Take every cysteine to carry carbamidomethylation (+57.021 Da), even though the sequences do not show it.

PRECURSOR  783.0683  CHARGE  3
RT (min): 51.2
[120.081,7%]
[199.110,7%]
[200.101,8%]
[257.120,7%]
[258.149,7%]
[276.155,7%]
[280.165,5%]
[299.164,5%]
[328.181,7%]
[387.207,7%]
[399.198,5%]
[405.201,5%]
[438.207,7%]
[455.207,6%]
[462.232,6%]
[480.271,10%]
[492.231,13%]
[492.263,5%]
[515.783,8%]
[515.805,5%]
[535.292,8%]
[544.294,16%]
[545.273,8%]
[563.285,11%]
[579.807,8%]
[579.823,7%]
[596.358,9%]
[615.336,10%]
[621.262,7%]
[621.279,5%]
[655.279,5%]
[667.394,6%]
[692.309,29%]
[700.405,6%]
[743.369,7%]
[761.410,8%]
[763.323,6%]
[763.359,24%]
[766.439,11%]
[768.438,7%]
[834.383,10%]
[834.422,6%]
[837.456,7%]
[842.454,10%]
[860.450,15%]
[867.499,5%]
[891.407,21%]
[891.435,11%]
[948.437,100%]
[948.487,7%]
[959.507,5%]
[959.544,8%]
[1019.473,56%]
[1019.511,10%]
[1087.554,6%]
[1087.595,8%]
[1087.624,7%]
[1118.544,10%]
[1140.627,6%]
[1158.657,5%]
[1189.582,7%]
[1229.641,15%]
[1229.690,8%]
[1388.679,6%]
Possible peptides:
#1 FGVSATPTVVAGAAVAGGAAAESEEK (high, 99%)
Matched intensity: 63%; From protein: Large ribosomal subunit protein bL12 (rplL, P55834); Protein positions: 31-56; Neutral mass: 2346.183 Da
Peak labels: imm F (120.081) | internal-TP (199.110) | internal-AGA (200.101) | y2-H2O (258.149) | y2 (276.155) | y3 (405.201) | b5 (462.232) | y4 (492.231) | a6 (535.292) | b6-H2O (545.273) | b6 (563.285) | y5 (621.279) | y6 (692.309) | b8-H2O (743.369) | b8 (761.410) | y7 (763.359) | y8 (834.383) | b9-H2O (842.454) | b9 (860.450) | y9 (891.407) | y10 (948.437) | b10 (959.507) | y11 (1019.473) | b12 (1087.595) | y12 (1118.544) | b13-H2O (1140.627) | b13 (1158.657) | y13 (1189.582) | b14 (1229.641) | y16 (1388.679)

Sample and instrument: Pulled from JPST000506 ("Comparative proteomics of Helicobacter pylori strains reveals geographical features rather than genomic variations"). Sample conditions: organism: Helicobacter pylori. Enzyme: trypsin.